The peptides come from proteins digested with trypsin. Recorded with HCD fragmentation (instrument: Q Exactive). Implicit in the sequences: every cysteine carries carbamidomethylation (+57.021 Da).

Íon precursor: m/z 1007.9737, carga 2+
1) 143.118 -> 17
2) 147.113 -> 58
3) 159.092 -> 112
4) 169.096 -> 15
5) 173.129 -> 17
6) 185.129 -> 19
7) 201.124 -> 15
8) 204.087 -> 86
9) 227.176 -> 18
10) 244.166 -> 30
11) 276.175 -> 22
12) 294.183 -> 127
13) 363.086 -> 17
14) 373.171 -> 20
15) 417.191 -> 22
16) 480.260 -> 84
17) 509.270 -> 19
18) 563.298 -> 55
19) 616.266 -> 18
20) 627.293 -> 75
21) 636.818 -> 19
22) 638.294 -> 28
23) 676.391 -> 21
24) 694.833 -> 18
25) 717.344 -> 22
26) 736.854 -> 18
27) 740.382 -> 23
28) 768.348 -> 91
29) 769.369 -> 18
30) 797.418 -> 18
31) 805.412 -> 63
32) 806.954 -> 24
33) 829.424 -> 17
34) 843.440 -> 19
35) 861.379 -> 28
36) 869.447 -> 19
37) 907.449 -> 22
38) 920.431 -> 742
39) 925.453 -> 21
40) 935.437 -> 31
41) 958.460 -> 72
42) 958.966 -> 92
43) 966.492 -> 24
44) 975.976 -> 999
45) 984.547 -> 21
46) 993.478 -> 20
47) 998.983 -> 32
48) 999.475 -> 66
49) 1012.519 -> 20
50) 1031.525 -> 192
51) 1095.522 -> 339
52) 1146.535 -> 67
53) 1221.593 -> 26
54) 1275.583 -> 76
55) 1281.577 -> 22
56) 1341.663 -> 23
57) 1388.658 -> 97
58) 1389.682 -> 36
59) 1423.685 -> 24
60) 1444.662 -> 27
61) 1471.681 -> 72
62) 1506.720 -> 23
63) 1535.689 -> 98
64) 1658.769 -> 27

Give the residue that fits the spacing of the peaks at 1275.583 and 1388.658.
The distance between the peaks is 113.075, which fits the residue mass of leucine or isoleucine (L/I), 113.084.

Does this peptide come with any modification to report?
Yes, the peptide bears oxidation on M13.

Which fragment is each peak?
y1 147.11, W immonium 159.09, int IA 185.13, y2 294.18, b3 417.19, y3 480.26, y4-64 563.30, int PEEIM[Oxidation] 616.27, y4 627.29, b11^2+ 638.29, b12^2+ 694.83, b6-17 717.34, y5 740.38, b13^2+ 768.35, b7 805.41, b14^2+ 861.38, b8 920.43, prec-64^2+ 975.98, prec-18^2+ 998.98, prec-17^2+ 999.48, y8-64 1031.53, y8 1095.52, b10 1146.54, b11 1275.58, y10 1281.58, b12 1388.66, b13 1535.69

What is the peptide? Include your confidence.
1. MREFGIADPEEIM[Oxidation]WFK (prob. 99%)

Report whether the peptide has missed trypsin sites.
No cut occurred after R2, so the count is 1.

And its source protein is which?
Peroxisomal acyl-coenzyme A oxidase 1 (Acox1, Q9R0H0), residues 74 to 89 (not unique: other genes encoding it, 1).